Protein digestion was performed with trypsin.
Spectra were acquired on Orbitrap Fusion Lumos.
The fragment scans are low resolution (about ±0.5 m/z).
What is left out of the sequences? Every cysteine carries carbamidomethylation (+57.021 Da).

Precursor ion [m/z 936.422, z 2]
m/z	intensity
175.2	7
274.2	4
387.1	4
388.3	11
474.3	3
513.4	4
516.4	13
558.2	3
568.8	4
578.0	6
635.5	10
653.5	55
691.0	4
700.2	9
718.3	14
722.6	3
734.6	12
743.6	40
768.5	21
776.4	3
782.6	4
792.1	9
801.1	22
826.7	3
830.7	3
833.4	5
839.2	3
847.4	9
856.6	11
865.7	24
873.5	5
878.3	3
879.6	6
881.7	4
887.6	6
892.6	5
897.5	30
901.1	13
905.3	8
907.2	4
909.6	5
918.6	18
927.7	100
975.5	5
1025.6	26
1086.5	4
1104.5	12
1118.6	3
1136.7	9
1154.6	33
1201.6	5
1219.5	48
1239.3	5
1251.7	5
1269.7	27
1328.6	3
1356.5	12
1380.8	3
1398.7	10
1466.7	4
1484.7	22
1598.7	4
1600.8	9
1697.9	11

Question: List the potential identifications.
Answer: AAEDSEDEKEDHKNVR (firm, 99%)

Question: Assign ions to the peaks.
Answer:
- prec-H2O++, 927.7
- y(5)+, 653.5
- b(11)+, 1219.5
- y(12)++, 743.6
- y(9)+, 1154.6
- y(7)+, 897.5
- y(10)+, 1269.7
- y(8)+, 1025.6
- y(14)++, 865.7
- b(13)+, 1484.7
- y(13)++, 801.1
- y(6)+, 768.5
- b(7)+, 718.3
- y(4)+, 516.4
- y(15)++, 901.1
- b(12)+, 1356.5
- y(12)-H2O++ or b(13)-NH3++, 734.6
- b(10)+, 1104.5
- b(15)+, 1697.9
- y(3)+, 388.3
- y(14)-H2O++, 856.6
- y(11)+, 1398.7
- y(10)++ or y(5)-H2O+, 635.5
- y(13)-H2O++, 792.1
- b(8)+, 847.4
- y(11)++ or b(7)-H2O+, 700.2
- y(13)+, 1600.8
- y(9)-H2O+, 1136.7
- y(1)+, 175.2
- y(7)-H2O+, 879.6
- y(9)++, 578.0
- b(11)-H2O+, 1201.6
- y(10)-H2O+, 1251.7
- b(9)+, 975.5
- b(10)-H2O+, 1086.5
- b(4)+, 387.1
- b(13)-H2O+, 1466.7
- y(8)++, 513.4
- y(9)-H2O++, 568.8
- y(11)-H2O++, 691.0
- y(2)+, 274.2
- b(14)+, 1598.7
- b(5)+, 474.3
- a(12)+, 1328.6
- y(11)-H2O+, 1380.8

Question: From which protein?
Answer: Nuclear ubiquitous casein and cyclin-dependent kinase substrate 1 isoform X1 (NUCKS1, A0A6J0U226), residues 124 to 139.